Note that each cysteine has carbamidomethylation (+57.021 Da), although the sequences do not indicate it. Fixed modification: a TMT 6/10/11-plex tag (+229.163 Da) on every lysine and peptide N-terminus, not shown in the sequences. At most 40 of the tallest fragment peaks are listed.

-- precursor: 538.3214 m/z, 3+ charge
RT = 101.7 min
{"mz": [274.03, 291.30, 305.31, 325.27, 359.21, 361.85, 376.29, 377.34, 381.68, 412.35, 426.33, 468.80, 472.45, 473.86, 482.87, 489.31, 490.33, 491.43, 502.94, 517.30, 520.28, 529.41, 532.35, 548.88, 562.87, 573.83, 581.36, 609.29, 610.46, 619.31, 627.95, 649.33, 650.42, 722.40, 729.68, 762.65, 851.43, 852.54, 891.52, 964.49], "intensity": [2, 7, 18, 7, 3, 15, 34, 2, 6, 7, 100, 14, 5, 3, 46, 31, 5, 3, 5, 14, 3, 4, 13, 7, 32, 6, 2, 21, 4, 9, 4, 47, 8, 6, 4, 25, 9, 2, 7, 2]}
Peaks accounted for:
  305.31 b3++
  325.27 y3++
  361.85 b4++
  376.29 y1+
  377.34 y1+ iso1
  381.68 y4++
  426.33 b5++
  473.86 b6-H2O++
  482.87 b6++
  489.31 y2+
  490.33 y2+ iso1
  502.94 y6++
  532.35 prec-H2O+++
  562.87 b7++
  581.36 a3+
  609.29 b3+
  610.46 b3+ iso1
  627.95 y8++
  649.33 y3+
  650.42 y3+ iso1
  722.40 b4+
  851.43 b5+
  852.54 b5+ iso1
  891.52 y5+
  964.49 b6+
Likeliest peptide: ELHLEICLK [99%]
Elemental formula: C67[13C]8H127N15[15N]2O19S; Share of listed intensity explained: 79%; Cleavages seen: 7 of 8; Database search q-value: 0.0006; Precursor neutral mass: 1611.942 Da

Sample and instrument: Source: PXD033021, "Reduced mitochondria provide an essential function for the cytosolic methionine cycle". The sample derives from Paratrimastix pyriformis. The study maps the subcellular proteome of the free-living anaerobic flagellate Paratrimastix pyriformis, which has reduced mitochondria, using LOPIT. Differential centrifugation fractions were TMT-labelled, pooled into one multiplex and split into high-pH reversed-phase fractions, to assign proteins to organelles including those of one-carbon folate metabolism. The sample: material: cells; tmt channels: differential centrifugation subcellular fractions (LOPIT). Proteolysis: trypsin. Which instrument and fragmentation? Orbitrap Fusion and CID. Fragments were measured at unit resolution, so match them within 0.5 m/z.